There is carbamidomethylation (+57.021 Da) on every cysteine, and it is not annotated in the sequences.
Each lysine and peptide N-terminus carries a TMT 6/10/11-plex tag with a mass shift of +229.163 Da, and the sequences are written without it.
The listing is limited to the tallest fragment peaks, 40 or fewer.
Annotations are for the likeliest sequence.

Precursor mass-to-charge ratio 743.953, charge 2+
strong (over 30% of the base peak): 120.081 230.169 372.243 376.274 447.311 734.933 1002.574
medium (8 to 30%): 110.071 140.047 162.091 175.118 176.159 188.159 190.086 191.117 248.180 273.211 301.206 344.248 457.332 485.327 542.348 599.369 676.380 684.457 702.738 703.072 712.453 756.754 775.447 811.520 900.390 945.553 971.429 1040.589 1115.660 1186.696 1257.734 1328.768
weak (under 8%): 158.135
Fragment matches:
376.274,y1 +K
447.311,y2 +A
676.380,y5 +GGD
775.447,y6 +V
945.553,y8 +GI
1002.574,y9 +G
1115.660,y10 +I
1186.696,y11 +A
301.206,b1 +A
372.243,b2 +A
485.327,b3 +I
542.348,b4 +G
599.369,b5 +G
712.453,b6 +I
811.520,b7 +V
1040.589,b10 +GGD
273.211,a1
344.248,a2
457.332,a3
684.457,a6
230.169,whole tag
Top candidate: AAIGGIVGGDAK
Est. probability: 99%
Modified residues: only the fixed ones | Monoisotopic mass: 1485.8921 Da | Bonds covered: 9 of 11 | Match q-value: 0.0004 | Measured neutral mass: 1485.891 Da | Stretches of unproven order: G8-D10

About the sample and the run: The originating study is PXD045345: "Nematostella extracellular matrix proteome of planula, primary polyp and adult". The biological material was derived from Nematostella vectensis. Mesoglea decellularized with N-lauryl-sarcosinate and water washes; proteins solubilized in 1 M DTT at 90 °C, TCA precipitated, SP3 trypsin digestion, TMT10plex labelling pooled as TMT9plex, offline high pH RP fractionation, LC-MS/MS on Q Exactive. Sample details: material: decellularized mesoglea (extracellular matrix). The protease here was trypsin. Note that the instrument was Q Exactive.